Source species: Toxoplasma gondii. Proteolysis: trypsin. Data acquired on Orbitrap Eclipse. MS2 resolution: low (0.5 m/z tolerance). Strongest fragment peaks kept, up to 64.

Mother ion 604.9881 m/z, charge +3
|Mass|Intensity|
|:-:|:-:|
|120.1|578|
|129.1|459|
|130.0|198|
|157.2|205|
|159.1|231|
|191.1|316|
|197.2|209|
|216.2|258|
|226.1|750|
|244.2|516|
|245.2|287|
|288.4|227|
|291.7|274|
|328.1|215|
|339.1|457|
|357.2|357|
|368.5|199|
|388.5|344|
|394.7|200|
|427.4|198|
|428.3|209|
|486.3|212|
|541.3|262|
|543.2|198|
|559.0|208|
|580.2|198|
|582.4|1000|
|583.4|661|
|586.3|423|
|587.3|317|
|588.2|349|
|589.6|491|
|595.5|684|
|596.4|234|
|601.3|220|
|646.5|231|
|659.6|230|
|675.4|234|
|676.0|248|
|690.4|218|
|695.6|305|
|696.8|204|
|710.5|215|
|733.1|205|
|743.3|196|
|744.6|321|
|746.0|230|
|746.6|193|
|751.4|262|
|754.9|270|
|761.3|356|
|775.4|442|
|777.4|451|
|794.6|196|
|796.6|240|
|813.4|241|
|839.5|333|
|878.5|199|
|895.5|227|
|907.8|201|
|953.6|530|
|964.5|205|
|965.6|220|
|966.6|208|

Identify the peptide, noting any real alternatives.
FASPTEGAVNGSLPQLPK
Certainty: high

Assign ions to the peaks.
y2 at 244.2, y3 at 357.2, y5 at 582.4, y5++ at 291.7, y6 at 695.6, y8 at 839.5, y9 at 953.6, y15++ at 754.9, b7 at 690.4, b8 at 761.3, y1-H2O at 129.1, b5-H2O at 486.3, b8-H2O at 743.3, a2 at 191.1, immonium F at 120.1

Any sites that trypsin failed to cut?
No site was missed.

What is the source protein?
Oxidoreductase, 2OG-Fe(II) oxygenase family protein (TGME49_290920, S8G8I7), residues 664 to 681.

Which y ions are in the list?
y2, y3, y5, y6, y8, y9 and y15.